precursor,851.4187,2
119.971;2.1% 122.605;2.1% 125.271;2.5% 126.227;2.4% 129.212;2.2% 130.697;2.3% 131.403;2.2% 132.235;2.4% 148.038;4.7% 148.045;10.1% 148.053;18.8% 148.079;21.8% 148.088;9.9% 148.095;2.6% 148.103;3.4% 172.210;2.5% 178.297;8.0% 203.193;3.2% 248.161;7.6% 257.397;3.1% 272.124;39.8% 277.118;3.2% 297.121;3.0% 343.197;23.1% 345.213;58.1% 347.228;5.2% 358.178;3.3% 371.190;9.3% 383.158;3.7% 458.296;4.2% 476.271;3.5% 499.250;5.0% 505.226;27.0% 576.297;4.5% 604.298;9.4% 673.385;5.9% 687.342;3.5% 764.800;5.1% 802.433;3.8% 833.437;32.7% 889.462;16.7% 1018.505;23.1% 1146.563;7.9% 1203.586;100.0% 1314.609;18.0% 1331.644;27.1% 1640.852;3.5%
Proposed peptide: VGDVQGQESESQLPTK
Estimated confidence: 99%
Mods: none
Formula: C70H116N20O29
Share of listed intensity explained: 62%
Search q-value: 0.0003
Source protein: Deubiquitinating protein VCPIP1 (VCPIP1, Q96JH7)
Location: 676-691
Species: Homo sapiens
Precursor neutral mass: 1700.823 Da
Fragment ions: 248.16 -> y2, 345.21 -> y3, 458.30 -> y4, 673.39 -> y6, 802.43 -> y7, 889.46 -> y8, 1018.51 -> y9, 1146.56 -> y10, 1203.59 -> y11, 1331.64 -> y12, 272.12 -> b3, 371.19 -> b4, 499.25 -> b5, 1314.61 -> y12-NH3, 343.20 -> a4

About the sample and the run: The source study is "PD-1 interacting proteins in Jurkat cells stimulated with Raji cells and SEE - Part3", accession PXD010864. The origin of the sample is Homo sapiens. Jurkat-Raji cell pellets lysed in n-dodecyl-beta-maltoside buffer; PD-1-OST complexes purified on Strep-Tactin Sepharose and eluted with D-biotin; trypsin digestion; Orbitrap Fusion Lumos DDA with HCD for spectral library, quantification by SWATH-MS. Sample details: strain: Jurkat T cells with Raji B cells; material: cell lysate; extract: Strep-Tactin affinity purification of PD-1 complexes. Digestion: trypsin. What were the spectra measured on? Orbitrap Fusion Lumos. Peaks come from MaxQuant's processed lists, in which most multiply charged fragments are given as 1+.